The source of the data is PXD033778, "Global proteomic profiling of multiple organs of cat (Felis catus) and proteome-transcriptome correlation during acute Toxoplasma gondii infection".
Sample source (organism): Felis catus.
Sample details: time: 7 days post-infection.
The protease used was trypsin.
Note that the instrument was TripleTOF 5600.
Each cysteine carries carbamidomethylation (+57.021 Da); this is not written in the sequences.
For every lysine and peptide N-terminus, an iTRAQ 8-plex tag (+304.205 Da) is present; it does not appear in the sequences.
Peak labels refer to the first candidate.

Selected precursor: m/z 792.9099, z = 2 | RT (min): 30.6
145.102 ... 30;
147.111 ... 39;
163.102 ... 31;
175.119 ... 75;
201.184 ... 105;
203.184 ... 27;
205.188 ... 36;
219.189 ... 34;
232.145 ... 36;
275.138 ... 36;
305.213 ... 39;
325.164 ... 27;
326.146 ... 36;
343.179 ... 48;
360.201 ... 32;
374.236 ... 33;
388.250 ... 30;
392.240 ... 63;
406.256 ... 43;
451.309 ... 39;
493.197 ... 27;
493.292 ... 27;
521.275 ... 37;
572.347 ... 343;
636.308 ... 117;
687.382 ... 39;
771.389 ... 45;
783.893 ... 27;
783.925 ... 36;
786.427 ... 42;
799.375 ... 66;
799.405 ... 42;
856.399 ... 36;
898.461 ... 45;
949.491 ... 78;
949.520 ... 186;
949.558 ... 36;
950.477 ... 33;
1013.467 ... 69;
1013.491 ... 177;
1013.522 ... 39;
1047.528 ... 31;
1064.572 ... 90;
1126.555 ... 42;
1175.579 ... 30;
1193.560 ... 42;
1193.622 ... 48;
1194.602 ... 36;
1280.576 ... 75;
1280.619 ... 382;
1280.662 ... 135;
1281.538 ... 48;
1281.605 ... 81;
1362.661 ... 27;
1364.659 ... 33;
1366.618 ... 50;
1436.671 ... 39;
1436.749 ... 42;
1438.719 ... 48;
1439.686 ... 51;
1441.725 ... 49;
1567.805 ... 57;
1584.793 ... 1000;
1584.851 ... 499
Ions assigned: y1+ = 175.119, y2+ = 232.145, y3+ = 360.201, y5+ = 572.347, y6+ = 687.382, y8+ = 949.520, y10+ = 1193.560, b1+ = 392.240, b3+ = 636.308, b4+ = 799.375, b5+ = 898.461, b6+ = 1013.467, b7+ = 1126.555, y3-NH3+ = 343.179, y9-NH3+ = 1047.528, y10-H2O+ = 1175.579, a2+ = 493.292, prec-H2O++ = 783.893, tag ion = 305.213
Peptide call: SEDYVDIVQGR, firm, 99%
Modifications: only the fixed ones
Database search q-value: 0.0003
Protein match: Procollagen-lysine,2-oxoglutarate 5-dioxygenase 1 (PLOD1, A0ABI8AIU6)
Residues: 428-438
Species: Felis catus
Residues whose order the peaks leave open: E2-D3